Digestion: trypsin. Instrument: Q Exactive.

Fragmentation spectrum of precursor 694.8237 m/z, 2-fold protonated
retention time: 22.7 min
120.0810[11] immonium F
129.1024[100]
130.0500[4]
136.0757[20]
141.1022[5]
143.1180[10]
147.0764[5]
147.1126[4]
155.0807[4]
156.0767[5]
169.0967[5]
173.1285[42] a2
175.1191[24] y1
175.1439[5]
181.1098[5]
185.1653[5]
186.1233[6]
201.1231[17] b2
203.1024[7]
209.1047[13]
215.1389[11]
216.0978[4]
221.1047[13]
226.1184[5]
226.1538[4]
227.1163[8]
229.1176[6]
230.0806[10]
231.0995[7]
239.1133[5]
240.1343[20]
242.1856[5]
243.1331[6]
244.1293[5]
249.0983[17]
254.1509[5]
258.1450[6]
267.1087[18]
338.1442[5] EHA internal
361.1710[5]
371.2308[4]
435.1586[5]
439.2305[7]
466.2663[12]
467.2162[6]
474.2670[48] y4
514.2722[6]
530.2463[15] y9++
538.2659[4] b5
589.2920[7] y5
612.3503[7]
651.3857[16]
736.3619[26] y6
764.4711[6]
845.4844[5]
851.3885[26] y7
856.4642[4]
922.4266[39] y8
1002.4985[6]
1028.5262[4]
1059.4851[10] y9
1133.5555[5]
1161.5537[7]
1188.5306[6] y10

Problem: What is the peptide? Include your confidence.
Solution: SIEHADFDGIER
Confidence: very high

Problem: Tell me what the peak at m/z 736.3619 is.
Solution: The ion y6 accounts for m/z 736.3619: the last 6 residues (FDGIER), charge 1+.

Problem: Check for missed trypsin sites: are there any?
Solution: None present.

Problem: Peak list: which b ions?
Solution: b2 and b5.